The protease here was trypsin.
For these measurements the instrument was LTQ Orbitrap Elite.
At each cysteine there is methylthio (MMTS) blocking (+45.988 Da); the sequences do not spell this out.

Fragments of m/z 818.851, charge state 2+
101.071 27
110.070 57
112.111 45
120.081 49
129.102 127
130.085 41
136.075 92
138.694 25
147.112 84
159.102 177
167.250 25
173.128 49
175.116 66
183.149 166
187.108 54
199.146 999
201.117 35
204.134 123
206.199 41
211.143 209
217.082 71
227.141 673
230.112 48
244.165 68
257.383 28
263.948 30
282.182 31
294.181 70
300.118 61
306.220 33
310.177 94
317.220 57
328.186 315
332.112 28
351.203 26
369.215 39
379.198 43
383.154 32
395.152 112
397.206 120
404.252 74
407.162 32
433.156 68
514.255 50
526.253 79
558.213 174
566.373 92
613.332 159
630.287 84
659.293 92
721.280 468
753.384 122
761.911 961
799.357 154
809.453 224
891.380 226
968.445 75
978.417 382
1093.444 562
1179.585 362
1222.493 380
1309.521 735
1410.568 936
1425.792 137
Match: [+26.0157]-SLTSEDSAVYYCAR
ID confidence: fair, 65%
Other possibilities: other (speculative, 35%)
Ions assigned: 136.075: imm Y, 175.116: y1, 199.146: a2, 217.082: int. SE, 227.141: b2, 310.177: b3-H2O, 328.186: b3, 332.112: int. SED, 395.152: y3, 397.206: b4-H2O, 433.156: int. TSED, 526.253: b5-H2O, 558.213: y4, 659.293: b6, 721.280: y5, 799.357: b8-H2O, 891.380: y7, 978.417: y8, 1093.444: y9, 1222.493: y10, 1309.521: y11, 1410.568: y12